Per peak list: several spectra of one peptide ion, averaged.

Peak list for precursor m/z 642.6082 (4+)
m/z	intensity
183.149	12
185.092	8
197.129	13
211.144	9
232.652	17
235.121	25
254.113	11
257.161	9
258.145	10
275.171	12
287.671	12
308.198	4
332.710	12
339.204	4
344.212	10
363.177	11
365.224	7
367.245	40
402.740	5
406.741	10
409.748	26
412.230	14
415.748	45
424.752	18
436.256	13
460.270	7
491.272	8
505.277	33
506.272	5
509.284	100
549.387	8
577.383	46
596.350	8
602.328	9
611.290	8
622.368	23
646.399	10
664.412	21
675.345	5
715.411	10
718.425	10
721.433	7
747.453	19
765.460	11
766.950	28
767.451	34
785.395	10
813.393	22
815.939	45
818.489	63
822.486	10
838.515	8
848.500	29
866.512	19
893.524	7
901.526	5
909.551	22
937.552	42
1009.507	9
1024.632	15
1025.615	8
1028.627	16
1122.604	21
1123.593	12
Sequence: RPIPISTTAPPIQS(+79.97)PLPVIPHQK 0.99
Mods: phosphorylation on S14; Elemental formula: C115H192N31O33P; Theoretical neutral mass: 2566.4036 Da; Species: Mus musculus
Interpreted peaks: 275.171 = y2 +QK, 412.230 = y3 +H, 509.284 = y4 +P, 622.368 = y5 +I, 721.433 = y6 +V, 818.489 = y7 +P, 409.748 = y7++, 1028.627 = y9 +PL, 815.939 = y14++, 367.245 = b3 +RPI, 232.652 = b4++ +P, 577.383 = b5 +I, 664.412 = b6 +S, 332.710 = b6++, 765.460 = b7 +T, 866.512 = b8 +T, 937.552 = b9 +A, 257.161 = y2-H2O, 258.145 = y2-NH3, 491.272 = y4-H2O, 718.425 = y13-H3PO4++, 766.950 = y14-H3PO4++, 646.399 = b6-H2O, 747.453 = b7-H2O, 848.500 = b8-H2O, 424.752 = b8-H2O++, 460.270 = b9-H2O++, 549.387 = a5, 838.515 = a8, 909.551 = a9, 183.149 = int PI-CO, 197.129 = int PV, 211.144 = int PI, 235.121 = int PH, 308.198 = int PIP, 339.204 = int PIQ, 363.177 = int PHQ, 436.256 = int PPIQ, 767.451 = y14-H3PO4++ M+1

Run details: This sample is of Mus musculus origin. These are HCD spectra.